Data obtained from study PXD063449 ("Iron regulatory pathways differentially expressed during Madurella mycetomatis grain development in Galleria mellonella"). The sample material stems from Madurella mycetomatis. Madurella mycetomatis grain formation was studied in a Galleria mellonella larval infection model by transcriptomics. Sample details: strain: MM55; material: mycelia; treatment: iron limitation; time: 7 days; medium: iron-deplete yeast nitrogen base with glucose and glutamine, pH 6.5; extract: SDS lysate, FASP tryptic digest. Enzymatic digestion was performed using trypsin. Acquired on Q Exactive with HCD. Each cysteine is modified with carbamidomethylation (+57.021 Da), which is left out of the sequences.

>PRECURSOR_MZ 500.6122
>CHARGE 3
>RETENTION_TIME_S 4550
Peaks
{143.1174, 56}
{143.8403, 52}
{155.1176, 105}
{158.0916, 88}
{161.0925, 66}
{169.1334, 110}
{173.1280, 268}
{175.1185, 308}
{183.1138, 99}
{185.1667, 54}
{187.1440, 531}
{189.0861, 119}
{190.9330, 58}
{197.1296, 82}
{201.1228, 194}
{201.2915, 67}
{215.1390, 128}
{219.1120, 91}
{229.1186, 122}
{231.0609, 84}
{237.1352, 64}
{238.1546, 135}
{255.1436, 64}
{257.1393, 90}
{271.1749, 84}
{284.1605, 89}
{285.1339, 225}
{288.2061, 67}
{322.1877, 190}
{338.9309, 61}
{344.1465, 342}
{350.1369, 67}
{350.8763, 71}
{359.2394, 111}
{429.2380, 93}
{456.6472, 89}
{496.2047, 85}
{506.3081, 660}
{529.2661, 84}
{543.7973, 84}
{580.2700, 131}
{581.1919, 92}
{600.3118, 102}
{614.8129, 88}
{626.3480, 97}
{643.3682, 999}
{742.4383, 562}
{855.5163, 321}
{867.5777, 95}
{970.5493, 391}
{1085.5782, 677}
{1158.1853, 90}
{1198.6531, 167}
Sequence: LSTIDDLVHFALR 99%
Modifications: none
Calculated monoisotopic mass: 1498.8144 Da
Error: +0.3 ppm
Backbone bonds with an ion: 11 of 12
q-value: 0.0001
Protein match: mitochondrial processing peptidase (MMYC01_208510, A0A175VUV3)
Observed mass: 1498.815 Da
Order taken from the database: L1-S2
Assigned peaks: {"y1-NH3": 158.0916, "internal-ST-CO": 161.0925, "a2": 173.1280, "y1": 175.1185, "b2-H2O": 183.1138, "internal-TI-CO": 187.1440, "internal-ST": 189.0861, "internal-TI-H2O": 197.1296, "b2": 201.1228, "internal-TI": 215.1390, "internal-FA": 219.1120, "internal-ID": 229.1186, "internal-DD": 231.0609, "internal-VH": 237.1352, "internal-HF-CO": 257.1393, "y2-NH3": 271.1749, "b3-H2O": 284.1605, "internal-HF": 285.1339, "y2": 288.2061, "y5 2+": 322.1877, "internal-IDD": 344.1465, "y3": 359.2394, "y4": 506.3081, "y5-NH3": 626.3480, "y5": 643.3682, "y6": 742.4383, "y7": 855.5163, "y8": 970.5493, "y9": 1085.5782, "y10": 1198.6531}